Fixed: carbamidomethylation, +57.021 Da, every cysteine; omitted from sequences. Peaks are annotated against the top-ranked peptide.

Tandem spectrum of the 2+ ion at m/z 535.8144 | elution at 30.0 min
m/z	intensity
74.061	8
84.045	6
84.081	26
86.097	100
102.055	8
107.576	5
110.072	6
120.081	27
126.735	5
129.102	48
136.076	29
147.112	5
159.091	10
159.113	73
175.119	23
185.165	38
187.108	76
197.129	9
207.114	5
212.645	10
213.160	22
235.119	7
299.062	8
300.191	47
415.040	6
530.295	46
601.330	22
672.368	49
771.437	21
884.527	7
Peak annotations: y1 147.11, y6 530.30, y7 601.33, y8 672.37, y9 771.44, y10 884.53, b2 187.11, b3 300.19, y1-18 129.10, a2 159.11, internal VL-28 185.17, internal VL 213.16, imm T 74.06, imm K-17 84.08, imm L/I 86.10
Match: SVLVAAPTGAGK (confidence 99%)
Calculated mass: 1069.6132 Da
Order not fixed by the main ion series: S1-V2, P7-G11

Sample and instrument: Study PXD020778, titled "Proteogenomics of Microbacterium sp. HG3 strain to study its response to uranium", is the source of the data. The sample was taken from Microbacterium sp. Conditions of this sample: strain: HG3. The protein sample was treated with trypsin for digestion. Recorded on Q Exactive HF.